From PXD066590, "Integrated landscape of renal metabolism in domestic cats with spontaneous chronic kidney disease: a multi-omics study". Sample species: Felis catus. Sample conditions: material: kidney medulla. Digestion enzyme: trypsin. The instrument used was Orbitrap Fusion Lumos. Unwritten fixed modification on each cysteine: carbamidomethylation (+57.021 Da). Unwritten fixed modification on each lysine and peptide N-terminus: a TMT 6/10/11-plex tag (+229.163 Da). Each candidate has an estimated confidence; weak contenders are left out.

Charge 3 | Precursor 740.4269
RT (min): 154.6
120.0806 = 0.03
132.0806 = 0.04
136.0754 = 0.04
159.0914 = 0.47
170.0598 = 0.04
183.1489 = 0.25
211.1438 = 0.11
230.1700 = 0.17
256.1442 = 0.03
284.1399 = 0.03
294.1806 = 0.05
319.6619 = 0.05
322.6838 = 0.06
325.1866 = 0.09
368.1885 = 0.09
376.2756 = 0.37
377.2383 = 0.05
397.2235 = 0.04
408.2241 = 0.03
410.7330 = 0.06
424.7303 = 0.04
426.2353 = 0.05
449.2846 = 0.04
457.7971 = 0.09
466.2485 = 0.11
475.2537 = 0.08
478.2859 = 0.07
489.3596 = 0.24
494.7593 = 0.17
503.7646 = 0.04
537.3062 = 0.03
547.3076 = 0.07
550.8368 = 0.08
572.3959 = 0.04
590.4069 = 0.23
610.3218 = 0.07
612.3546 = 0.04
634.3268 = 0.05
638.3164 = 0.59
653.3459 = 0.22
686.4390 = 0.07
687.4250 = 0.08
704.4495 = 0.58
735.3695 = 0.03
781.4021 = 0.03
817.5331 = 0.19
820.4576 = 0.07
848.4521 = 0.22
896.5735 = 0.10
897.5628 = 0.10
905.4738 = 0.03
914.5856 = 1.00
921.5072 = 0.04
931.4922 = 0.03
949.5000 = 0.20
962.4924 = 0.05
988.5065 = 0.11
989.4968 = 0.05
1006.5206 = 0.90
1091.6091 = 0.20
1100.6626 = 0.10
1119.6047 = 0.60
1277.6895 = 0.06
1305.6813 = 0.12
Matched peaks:
ion	m/z
y1	376.2756
y2	489.3596
y3	590.4069
y4	704.4495
y5	817.5331
y6	914.5856
y6^2+	457.7971
y7	1100.6626
y7^2+	550.8368
b1	377.2383
b2	478.2859
b3	638.3164
b4	735.3695
b5	848.4521
b6	949.5000
b7	1006.5206
b8	1119.6047
b9	1305.6813
y3-H2O	572.3959
y4-H2O	686.4390
y4-NH3	687.4250
y6-H2O	896.5735
y6-NH3	897.5628
y6-NH3^2+	449.2846
b6-H2O	931.4922
b7-H2O	988.5065
a3	610.3218
a5	820.4576
a6	921.5072
a8	1091.6091
a9	1277.6895
internal PL-CO	183.1489
internal PL	211.1438
internal WP-CO	256.1442
internal WP	284.1399
internal PIN	325.1866
internal IWP	397.2235
internal PINT	426.2353
Imm-F	120.0806
Imm-W	159.0914
whole tag	230.1700
Top candidate: FTCPLTGIWPINTLK, probability 99%
PTMs: only the fixed ones
Chemical formula: C99[13C]8H169N21[15N]2O25S
Calculated mass: 2218.2590 Da
Error: -0.0 ppm
Matched intensity: 84%
Protein match: Beta-2-glycoprotein 1 (APOH, A0ABI7X0V5)
Taxon: Felis catus
Stretches of unproven order: none